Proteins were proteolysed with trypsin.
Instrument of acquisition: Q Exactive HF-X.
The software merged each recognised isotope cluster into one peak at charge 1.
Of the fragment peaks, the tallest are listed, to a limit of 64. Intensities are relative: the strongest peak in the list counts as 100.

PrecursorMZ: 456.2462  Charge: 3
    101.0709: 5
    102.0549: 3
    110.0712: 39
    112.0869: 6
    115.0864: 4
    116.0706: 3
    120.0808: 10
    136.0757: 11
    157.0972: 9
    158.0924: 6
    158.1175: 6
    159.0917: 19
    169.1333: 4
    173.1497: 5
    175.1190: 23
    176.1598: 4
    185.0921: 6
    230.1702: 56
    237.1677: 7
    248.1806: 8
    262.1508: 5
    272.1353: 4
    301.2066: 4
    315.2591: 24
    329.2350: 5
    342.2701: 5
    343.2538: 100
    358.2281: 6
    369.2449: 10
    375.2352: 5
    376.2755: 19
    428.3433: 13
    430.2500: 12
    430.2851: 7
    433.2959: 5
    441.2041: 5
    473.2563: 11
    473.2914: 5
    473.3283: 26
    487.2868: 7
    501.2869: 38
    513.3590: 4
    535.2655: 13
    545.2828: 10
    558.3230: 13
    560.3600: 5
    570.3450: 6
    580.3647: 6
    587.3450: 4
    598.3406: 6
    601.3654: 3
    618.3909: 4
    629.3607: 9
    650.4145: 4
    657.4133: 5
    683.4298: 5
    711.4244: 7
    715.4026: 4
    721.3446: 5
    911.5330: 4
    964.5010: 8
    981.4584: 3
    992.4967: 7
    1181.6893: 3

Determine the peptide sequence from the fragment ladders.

Precursor at m/z 456.2462 and 3+, hence neutral mass 1365.717 Da.

The y series goes from the C-terminus, and its starting value is water plus a proton (19.018):
y1 175.1190: +156.1012 = R
y2 262.1508: +87.0318 = S
y3 375.2352: +113.0844 = L/I
y4 535.2655: +160.0303 = C(+57.02)
y5 721.3446: +186.0791 = W
y7 981.4584: +260.1138 = tentatively L/I + M(+15.99), or P + Y, order unknown
Difference between MH+ and the last y ion: 385.27 = R with the terminal +229.16

From these steps alone: (tmt)-R{260.1138}WC(cam)LSR. I and L are not distinguished.

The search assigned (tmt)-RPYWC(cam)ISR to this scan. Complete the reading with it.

- PY: calculated 260.116, observed 260.1138
Its calculated mass is 1365.718 Da, and the precursor gives 1365.717.

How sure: 99%
Marked peaks:
imm R-NH3	112.0869
imm Y	136.0757
y1-NH3	158.0924
imm W	159.0917
y1	175.1190
whole tag	230.1702
y2	262.1508
y3	375.2352
y4	535.2655
a3	618.3909
b3-NH3	629.3607
y5	721.3446
a5	964.5010
y7	981.4584
b5	992.4967